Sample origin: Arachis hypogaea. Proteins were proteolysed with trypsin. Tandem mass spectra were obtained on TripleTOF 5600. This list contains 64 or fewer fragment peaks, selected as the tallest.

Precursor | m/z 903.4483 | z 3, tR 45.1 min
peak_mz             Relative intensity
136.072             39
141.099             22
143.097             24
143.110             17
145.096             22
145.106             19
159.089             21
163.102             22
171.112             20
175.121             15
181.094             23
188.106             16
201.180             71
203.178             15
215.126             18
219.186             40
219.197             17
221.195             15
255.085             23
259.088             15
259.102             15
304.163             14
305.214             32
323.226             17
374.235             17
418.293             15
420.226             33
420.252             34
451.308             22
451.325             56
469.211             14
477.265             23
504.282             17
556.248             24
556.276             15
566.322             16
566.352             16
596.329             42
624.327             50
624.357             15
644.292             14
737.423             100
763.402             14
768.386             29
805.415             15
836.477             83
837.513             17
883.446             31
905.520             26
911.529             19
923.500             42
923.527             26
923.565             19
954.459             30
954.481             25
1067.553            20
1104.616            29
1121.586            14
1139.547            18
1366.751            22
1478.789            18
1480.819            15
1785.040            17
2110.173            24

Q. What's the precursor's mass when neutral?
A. Subtract 1.00728 from the m/z and multiply the result by 3: 2707.323 Da.

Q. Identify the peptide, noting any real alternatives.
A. (+304.21)-DGFLVSPTLEDYLADDSDK(+304.21) - 99%

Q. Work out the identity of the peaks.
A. 451.325 (y1), 566.352 (y2), 883.446 (y5), 954.459 (y6), 1067.553 (y7), 420.252 (b1), 477.265 (b2), 624.327 (b3), 737.423 (b4), 836.477 (b5), 923.527 (b6), 1478.789 (b11), 905.520 (b6-H2O), 596.329 (a3), 305.214 (tag ion)

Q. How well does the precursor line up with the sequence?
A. The calculated m/z equals 903.4636; accordingly, the error equals -16.9 ppm.